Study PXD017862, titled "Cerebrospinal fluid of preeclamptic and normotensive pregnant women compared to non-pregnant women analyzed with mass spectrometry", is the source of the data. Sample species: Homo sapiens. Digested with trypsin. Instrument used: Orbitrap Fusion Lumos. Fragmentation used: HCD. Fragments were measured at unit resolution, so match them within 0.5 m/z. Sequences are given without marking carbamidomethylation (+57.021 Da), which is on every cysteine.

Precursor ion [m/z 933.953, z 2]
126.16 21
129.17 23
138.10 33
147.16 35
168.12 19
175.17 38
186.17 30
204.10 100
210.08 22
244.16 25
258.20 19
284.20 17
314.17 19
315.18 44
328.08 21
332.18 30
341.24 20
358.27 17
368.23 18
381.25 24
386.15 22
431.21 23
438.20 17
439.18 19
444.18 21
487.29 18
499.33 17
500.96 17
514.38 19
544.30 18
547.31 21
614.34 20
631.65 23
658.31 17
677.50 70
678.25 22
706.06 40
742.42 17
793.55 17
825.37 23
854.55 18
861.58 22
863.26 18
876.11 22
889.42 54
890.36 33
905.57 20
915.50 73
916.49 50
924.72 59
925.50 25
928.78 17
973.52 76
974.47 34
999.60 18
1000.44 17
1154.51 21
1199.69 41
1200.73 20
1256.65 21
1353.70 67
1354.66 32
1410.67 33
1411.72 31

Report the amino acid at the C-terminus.
Lysine [K].

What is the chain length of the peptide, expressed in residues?
20 residues.

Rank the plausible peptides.
AAGADAGPGPEPCATLVQGK [confident, 99%]

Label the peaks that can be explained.
y1 at 147.16; y2 at 204.10; y3 at 332.18; y4 at 431.21; y5 at 544.30; y9 at 973.52; y11 at 1199.69; y12 at 1256.65; y13 at 1353.70; y13(2+) at 677.50; y14 at 1410.67; y14(2+) at 706.06; b5 at 386.15; b7 at 514.38; y1-H2O at 129.17; y2-H2O at 186.17; y3-H2O at 314.17; y3-NH3 at 315.18; b5-H2O at 368.23; b6-H2O at 439.18; a5 at 358.27; prec-H2O(2+) at 924.72; y9+i at 974.47; y11+i at 1200.73; y13+i at 1354.66; y14+i at 1411.72

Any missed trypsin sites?
No.

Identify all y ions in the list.
y1, y2, y3, y4, y5, y9, y11, y12, y13 and y14.

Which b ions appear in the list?
b5 and b7.